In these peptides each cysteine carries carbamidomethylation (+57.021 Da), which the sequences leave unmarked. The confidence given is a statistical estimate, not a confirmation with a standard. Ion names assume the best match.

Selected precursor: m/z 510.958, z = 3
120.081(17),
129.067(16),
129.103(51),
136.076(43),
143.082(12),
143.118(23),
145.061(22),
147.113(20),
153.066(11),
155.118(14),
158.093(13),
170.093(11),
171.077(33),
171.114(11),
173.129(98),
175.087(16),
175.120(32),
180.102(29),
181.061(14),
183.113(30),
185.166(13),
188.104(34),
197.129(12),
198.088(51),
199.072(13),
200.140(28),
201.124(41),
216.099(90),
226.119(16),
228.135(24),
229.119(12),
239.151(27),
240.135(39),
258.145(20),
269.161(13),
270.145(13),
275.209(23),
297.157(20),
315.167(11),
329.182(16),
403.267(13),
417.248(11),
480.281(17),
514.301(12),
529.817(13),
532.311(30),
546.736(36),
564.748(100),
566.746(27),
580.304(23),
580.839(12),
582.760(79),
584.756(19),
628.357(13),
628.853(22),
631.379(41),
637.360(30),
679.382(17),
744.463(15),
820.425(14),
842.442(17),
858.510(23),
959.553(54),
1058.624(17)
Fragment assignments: y1 147.113, y2 275.209, y3 403.267, y4 532.311, y5 631.379, y6 744.463, y7 858.510, y8 959.553, y8^2 480.281, y9 1058.624, y9^2 529.817, y11^2 637.360, b2 145.061, b3 258.145, y1-18 129.103, y4-18 514.301, y11-18^2 628.357, y11-17^2 628.853, b3-18 240.135, internal NTV-18 297.157, internal NTV 315.167, internal INT 329.182
Putative peptide: SGINTVTNLVEQKK
Posterior probability: 99%
Close rivals: none found
Chemical formula: C65H115N19O23
Calculated mass: 1529.8413 Da
Backbone bonds with an ion: 11 of 13
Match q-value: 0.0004
Neutral mass: 1529.852 Da
Order not fixed by the main ion series: S1-G2, N4-T5

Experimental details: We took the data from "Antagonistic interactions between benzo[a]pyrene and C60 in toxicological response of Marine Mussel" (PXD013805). The sample was obtained from Mytilus galloprovincialis. Marine mussels were exposed for 3 days to benzo[a]pyrene, fullerene (nC60) or mixtures of benzo[a]pyrene with 1 mg/L nC60, against a DMSO vehicle control, to study the interaction of the two contaminants. Label-free shotgun proteomics of digestive gland tissue (3 pooled mussels per replicate) was used alongside DNA damage biomarkers and chemical uptake measurements. Sample details: material: digestive gland. Protein cleavage by trypsin. Instrument used: LTQ Orbitrap Velos.